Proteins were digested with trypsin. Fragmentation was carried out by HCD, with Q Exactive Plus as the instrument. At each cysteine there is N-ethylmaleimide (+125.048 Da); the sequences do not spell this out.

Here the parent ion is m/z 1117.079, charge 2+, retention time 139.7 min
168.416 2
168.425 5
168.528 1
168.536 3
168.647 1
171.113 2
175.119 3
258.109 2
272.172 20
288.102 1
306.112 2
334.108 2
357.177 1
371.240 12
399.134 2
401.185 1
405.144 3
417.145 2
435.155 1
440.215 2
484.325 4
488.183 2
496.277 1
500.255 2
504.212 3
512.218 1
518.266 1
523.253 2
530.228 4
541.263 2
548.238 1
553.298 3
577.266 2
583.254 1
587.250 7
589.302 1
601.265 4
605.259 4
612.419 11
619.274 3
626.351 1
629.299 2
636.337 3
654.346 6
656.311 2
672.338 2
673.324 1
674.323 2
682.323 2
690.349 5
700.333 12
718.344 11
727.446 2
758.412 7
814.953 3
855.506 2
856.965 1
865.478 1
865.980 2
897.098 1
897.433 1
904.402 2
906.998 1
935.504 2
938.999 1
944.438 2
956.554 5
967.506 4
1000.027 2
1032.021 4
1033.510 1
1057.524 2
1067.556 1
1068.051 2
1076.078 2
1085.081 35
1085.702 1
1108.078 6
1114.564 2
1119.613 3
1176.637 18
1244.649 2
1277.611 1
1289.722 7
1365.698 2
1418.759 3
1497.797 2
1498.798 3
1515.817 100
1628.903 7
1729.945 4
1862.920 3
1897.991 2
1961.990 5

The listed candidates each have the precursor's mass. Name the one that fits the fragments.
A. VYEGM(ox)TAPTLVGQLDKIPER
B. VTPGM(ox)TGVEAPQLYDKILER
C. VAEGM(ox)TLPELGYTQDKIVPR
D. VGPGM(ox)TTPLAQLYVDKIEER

C; VAEGM(ox)TLPELGYTQDKIVPR.

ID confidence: 0.99
Peak identities:
b2	171.113
y1	175.119
int AEG	258.109
y2	272.172
int GM(ox)T-H2O	288.102
int GM(ox)T	306.112
int EGM(ox)	334.108
b4	357.177
y3	371.240
int AEGM(ox)	405.144
int EGM(ox)T	435.155
b5-CH4SO	440.215
y4	484.325
b5	504.212
b6-CH4SO	541.263
a6	577.266
b6-H2O	587.250
b6	605.259
y5	612.419
b7-CH4SO	654.346
a7	690.349
b7-H2O	700.333
b7	718.344
y6	727.446
y13²⁺	758.412
y14²⁺	814.953
y7	855.506
y15-NH3²⁺	856.965
y15²⁺	865.478
y16-CH4SO²⁺	906.998
y17-CH4SO²⁺	935.504
y16²⁺	938.999
b9	944.438
y8	956.554
y17²⁺	967.506
y18-CH4SO²⁺	1000.027
y18²⁺	1032.021
b10	1057.524
y19²⁺	1067.556
y19²⁺ iso1	1068.051
p-CH4SO²⁺	1085.081
p-H2O²⁺	1108.078
y9	1119.613
y10	1176.637
b12	1277.611
y11	1289.722
y12	1418.759
y13-H2O	1497.797
y13-NH3	1498.798
y13	1515.817
y14	1628.903
y15	1729.945
b17	1862.920
b18-CH4SO	1897.991
b18	1961.990